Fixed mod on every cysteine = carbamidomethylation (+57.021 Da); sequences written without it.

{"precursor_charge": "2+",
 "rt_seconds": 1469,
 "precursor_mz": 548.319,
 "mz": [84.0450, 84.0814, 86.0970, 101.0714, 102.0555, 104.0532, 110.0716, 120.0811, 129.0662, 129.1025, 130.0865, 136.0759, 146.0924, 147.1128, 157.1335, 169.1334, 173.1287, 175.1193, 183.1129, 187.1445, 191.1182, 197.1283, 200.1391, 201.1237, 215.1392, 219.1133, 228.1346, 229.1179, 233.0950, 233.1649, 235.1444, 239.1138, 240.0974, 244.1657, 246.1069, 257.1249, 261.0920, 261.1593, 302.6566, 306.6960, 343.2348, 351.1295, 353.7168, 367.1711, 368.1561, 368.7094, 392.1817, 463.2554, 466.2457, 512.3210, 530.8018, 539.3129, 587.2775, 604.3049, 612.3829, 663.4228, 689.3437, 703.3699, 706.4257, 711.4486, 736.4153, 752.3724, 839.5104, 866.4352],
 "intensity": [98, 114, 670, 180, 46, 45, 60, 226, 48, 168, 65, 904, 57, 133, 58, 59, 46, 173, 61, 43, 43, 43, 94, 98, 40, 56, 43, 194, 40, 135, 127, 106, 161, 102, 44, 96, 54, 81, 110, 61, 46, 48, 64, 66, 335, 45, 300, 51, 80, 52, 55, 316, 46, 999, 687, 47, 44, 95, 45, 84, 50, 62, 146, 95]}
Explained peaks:
| m/z | ion |
|---|---|
| 175.1193 | y1+ |
| 612.3829 | y6+ |
| 306.6960 | y6++ |
| 711.4486 | y7+ |
| 839.5104 | y8+ |
| 257.1249 | b2+ |
| 239.1138 | b2-H2O+ |
| 240.0974 | b2-NH3+ |
| 367.1711 | b3-H2O+ |
| 368.1561 | b3-NH3+ |
| 466.2457 | b4-H2O+ |
| 101.0714 | a1+ |
| 539.3129 | precursor-H2O++ |
| 228.1346 | VAG internal |
| 84.0450 | imm Q-NH3 |
| 86.0970 | imm L/I |
Sequence: QQQVPVAGIR
Reliability: 0.90
Also possible: none
Theoretical neutral mass: 1094.6196 Da
Bonds covered: 4 of 9
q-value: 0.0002
Protein match: Mediator of RNA polymerase II transcription subunit 20 (MED20, Q9H944)
Protein positions: 203-212
Protein's organism: Homo sapiens
Observed mass: 1094.623 Da
Probably mixed in: LDYVPSSASR [z=2] - b2+ 229.1179, b3+ 392.1817, y6+ 604.3049, y7+ 703.3699, y8+ 866.4352

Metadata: This one is from Homo sapiens. Sample details: treatment: bait: biotinylated LINC00955 RNA probe. The proteins underwent trypsin digestion. Precursors were fragmented using HCD; instrument: Q Exactive HF.